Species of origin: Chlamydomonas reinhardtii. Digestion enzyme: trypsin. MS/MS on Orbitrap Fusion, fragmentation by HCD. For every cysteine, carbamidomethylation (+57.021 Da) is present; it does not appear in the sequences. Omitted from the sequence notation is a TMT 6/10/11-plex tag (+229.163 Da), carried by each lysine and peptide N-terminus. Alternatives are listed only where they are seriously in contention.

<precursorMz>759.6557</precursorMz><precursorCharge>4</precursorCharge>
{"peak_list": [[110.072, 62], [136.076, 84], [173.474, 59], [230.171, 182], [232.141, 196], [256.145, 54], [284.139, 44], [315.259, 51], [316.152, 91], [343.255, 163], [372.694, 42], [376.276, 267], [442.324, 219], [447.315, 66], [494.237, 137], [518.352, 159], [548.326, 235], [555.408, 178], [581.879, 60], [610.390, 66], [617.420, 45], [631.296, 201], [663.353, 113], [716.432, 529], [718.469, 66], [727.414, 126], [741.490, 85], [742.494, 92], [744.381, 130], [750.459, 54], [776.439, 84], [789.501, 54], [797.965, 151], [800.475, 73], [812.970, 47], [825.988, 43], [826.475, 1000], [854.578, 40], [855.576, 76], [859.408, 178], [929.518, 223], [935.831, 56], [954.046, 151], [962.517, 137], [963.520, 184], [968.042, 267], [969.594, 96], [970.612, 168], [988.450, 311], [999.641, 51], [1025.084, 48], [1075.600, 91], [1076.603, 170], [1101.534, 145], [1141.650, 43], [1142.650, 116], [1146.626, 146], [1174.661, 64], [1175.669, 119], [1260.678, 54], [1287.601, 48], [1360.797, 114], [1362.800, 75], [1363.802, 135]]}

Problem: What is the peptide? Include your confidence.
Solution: VTIIRPPGVGPDYGPWIEDIHFDGR, probability 98%

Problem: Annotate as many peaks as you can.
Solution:
- 110.072: imm(H)
- 136.076: imm(Y)
- 230.171: tag ion
- 232.141: y2+
- 256.145: internal PW-CO
- 284.139: internal PW
- 316.152: y5++
- 372.694: y6++
- 494.237: y4+
- 581.879: b9++
- 610.390: b10++
- 631.296: y5+
- 716.432: b12++
- 744.381: y6+
- 797.965: b13++
- 826.475: b14++
- 859.408: y7+
- 968.042: b16++
- 988.450: y8+
- 1101.534: y9+
- 1146.626: b19++

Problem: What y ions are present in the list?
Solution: y2, y4, y5, y6, y7, y8 and y9.

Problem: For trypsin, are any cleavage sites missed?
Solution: None.

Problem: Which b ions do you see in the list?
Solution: b9, b10, b12, b13, b14, b16 and b19.

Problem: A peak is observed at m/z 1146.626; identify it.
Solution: m/z 1146.626, ion b19++, the first 19 residues (VTIIRPPGVGPDYGPWIED), charge 2+.